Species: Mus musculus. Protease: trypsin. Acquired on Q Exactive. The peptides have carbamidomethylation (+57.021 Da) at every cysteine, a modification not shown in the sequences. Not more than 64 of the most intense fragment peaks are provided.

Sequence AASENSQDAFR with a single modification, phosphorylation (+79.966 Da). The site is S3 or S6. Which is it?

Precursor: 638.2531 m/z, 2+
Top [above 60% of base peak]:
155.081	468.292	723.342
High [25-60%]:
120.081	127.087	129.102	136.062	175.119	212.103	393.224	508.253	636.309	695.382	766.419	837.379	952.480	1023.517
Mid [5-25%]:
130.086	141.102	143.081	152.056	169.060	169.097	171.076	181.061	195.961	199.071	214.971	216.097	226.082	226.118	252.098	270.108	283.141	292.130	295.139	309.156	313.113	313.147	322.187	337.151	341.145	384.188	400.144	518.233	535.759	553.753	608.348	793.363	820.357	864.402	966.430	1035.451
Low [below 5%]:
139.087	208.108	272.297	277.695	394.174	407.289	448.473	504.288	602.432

A fit to y6 at 723.342, y7 at 837.379 and y8 at 966.430 is obtained with S3 and not with S6. The residue carrying it is S3: AAS[Phospho]ENSQDAFR.

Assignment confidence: confident
Ion assignments: 723.342 [y6], 837.379 [y7], 508.253 [y4], 175.119 [y1], 393.224 [y3], 120.081 [F immonium], 212.103 [b3-H3PO4], 636.309 [y5], 322.187 [y2], 820.357 [y7-NH3], 143.081 [b2], 1035.451 [y9-H3PO4], 341.145 [b4-H3PO4], 553.753 [y10-H3PO4(2+)], 518.233 [y9-H3PO4(2+)], 966.430 [y8]